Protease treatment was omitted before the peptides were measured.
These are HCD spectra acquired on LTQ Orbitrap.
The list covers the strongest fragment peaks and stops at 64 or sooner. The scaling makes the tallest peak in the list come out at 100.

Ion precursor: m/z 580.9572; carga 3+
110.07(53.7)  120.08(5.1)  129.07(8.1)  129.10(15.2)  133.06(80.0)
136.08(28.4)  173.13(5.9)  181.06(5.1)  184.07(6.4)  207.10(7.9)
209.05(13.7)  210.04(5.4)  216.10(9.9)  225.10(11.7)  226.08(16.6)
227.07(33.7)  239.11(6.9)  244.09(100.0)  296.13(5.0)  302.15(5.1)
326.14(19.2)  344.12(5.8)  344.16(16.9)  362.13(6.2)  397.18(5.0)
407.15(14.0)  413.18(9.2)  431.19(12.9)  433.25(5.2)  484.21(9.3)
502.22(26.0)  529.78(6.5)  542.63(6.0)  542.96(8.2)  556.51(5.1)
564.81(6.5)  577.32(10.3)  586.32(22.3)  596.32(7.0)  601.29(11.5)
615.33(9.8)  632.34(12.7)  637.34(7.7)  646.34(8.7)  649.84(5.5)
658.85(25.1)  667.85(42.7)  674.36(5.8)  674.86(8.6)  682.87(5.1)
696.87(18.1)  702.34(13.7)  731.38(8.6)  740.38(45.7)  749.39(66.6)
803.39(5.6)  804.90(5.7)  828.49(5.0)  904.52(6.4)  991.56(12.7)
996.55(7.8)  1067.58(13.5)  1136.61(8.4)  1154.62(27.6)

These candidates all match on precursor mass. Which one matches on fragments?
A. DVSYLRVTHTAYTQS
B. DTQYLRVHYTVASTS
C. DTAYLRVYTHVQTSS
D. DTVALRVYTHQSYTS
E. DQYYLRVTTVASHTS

Final answer: E, DQYYLRVTTVASHTS. b and y ions matched: 0 for A, 1 for B, 0 for C, 1 for D and 14 for E.

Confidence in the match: high
Identified fragments:
110.07,imm H
136.08,imm Y
207.10,y2
216.10,y4++
225.10,internal-SH
226.08,b2-H2O
227.07,b2-NH3
239.11,internal-HT
244.09,b2
296.13,internal-ASH
326.14,y3-H2O
344.16,y3
397.18,internal-ASHT
407.15,b3
413.18,y4-H2O
431.19,y4
433.25,internal-YLR
484.21,y5-H2O
502.22,y5
529.78,y10++
577.32,y11-H2O++
586.32,y11++
596.32,internal-YYLR
601.29,y6
658.85,y12-H2O++
667.85,y12++
702.34,y7
740.38,y13-H2O++
749.39,y13++
803.39,y8
804.90,y14-NH3++
1154.62,y11-NH3